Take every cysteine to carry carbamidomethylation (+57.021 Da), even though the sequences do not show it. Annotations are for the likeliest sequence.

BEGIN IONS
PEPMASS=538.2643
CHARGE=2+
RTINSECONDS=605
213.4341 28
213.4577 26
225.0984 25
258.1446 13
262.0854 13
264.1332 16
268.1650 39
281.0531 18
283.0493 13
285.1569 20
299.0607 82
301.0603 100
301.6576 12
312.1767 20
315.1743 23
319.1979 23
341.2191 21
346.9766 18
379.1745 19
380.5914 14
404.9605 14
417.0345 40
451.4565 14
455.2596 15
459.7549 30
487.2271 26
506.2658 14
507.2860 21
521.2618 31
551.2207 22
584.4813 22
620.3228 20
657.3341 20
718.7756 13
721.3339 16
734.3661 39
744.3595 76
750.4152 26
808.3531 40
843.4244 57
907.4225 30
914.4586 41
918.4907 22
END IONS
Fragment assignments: 268.1650 b3; 315.1743 y3-CH4SO; 379.1745 y3; 487.2271 y5-CH4SO; 506.2658 parent-CH4SO^2+; 507.2860 b5-H2O; 551.2207 y5; 721.3339 y6; 744.3595 y7-CH4SO; 808.3531 y7; 843.4244 y8-CH4SO; 907.4225 y8; 914.4586 y9-CH4SO
Putative peptide: PAVSK(ac)GDGM(ox)R
How sure: secure, 99%
Also possible: none
Modified residues: acetylation on K5 and oxidation on M9
Molecular formula: C43H74N14O16S
Calculated mass: 1074.5128 Da
Precursor error: +1.2 ppm
Share of listed intensity explained: 36%
Cleavages seen: 5 of 9
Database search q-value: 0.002
Precursor neutral mass: 1074.514 Da

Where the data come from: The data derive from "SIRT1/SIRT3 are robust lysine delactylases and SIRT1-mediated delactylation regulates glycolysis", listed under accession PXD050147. Taxonomy: Homo sapiens. Sample conditions: strain: HepG2; material: cells; health: hepatoblastoma; genotype: wild type; extract: lysine acetylation peptide enrichment (pan anti-Kac). Proteins were cut into peptides with trypsin. Measured on Q Exactive HF (HCD).